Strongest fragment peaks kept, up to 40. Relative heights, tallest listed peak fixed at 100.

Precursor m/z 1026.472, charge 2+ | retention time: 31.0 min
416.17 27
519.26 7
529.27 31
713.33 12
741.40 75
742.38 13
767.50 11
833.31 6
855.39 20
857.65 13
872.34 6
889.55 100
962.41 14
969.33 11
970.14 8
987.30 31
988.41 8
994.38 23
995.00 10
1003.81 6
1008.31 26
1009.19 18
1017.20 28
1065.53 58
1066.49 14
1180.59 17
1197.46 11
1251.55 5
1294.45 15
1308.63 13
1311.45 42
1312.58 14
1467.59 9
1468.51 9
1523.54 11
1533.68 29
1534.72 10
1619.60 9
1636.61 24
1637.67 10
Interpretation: NC[+57.0215]PM[+15.9949]PQGADPLNPDLPSGR (confident)
Modifications: carbamidomethylation on C2 and oxidation on M4
Chemical formula: C84H134N26O30S2
Monoisotopic mass: 2050.9201 Da
Explained intensity: 82%
Bond coverage: 10 of 18
Precursor neutral mass: 2050.929 Da
Order not shown by the fragments: N1-C2, P3-M4, P5-Q6, P10-L11, P13-D14, P16-R19
Peak identities: 416.17 y(4); 529.27 y(5); 741.40 y(7); 855.39 y(8); 1065.53 y(10); 1180.59 y(11); 1251.55 y(12); 1308.63 y(13); 1533.68 y(15); 767.50 y(15)++; 889.55 y(17)++; 519.26 b(4); 872.34 b(8); 987.30 b(9); 1197.46 b(11); 1311.45 b(12); 1523.54 b(14); 1636.61 b(15); 969.33 b(9)-H2O; 1294.45 b(12)-NH3; 1619.60 b(15)-NH3; 1017.20 parent-H2O++; 742.38 y(7) isotope; 970.14 b(9)-H2O isotope; 988.41 b(9) isotope; 1066.49 y(10) isotope; 1312.58 b(12) isotope; 1534.72 y(15) isotope; 1637.67 b(15) isotope

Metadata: Sample details: run type: standard; material: synthetic tryptic peptide pool. Run on Orbitrap Fusion ETD, fragmented with CID. Low-resolution MS/MS; allow 0.5 m/z on fragment masses. Source: synthetic peptides.